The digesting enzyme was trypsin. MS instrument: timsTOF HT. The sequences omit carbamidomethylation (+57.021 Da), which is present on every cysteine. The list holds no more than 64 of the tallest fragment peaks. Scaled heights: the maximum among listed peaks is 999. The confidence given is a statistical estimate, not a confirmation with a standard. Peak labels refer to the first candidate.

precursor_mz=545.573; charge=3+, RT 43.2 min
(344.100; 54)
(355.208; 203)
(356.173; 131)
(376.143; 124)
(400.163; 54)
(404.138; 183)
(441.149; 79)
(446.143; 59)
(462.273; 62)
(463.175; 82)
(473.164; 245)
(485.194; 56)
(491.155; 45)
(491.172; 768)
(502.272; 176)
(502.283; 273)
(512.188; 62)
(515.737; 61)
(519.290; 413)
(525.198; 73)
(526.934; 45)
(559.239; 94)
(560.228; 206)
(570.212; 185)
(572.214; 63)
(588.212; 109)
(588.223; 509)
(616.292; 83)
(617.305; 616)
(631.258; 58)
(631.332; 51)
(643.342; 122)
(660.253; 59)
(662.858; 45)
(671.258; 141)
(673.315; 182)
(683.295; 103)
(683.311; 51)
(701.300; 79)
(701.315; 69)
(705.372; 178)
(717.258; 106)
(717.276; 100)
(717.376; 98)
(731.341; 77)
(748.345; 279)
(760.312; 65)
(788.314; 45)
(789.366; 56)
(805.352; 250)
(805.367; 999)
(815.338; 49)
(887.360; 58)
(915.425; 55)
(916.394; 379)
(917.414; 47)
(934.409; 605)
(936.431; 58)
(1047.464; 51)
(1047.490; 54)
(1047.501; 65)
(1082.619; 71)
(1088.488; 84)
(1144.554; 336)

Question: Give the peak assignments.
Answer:
mz,ion
355.208,y3
356.173,int(FHA)
376.143,a3
400.163,int(DFH)
404.138,b3
463.175,a4
473.164,b4-H2O
491.172,b4
502.272,y4
515.737,y9-NH3^2
560.228,a5
570.212,b5-H2O
588.223,b5
616.292,y11^2
617.305,y5
673.315,a6
683.295,b6-H2O
701.300,b6
748.345,y6
805.367,y7
916.394,y8-H2O
934.409,y8
1047.490,y9
1144.554,y10

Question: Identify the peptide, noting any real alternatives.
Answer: CGWSPLEGMDFHAK (very strong)

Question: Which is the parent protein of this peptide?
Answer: Dihydroorotase (D1632_04450, A0A3M7LFV7), residues 400 to 413 (shared; other genes: 1).

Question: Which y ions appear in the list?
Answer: y3, y4, y5, y6, y7, y8, y9, y10 and y11.

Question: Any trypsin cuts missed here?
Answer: Missed cleavages: none.

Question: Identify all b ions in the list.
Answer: b3, b4, b5 and b6.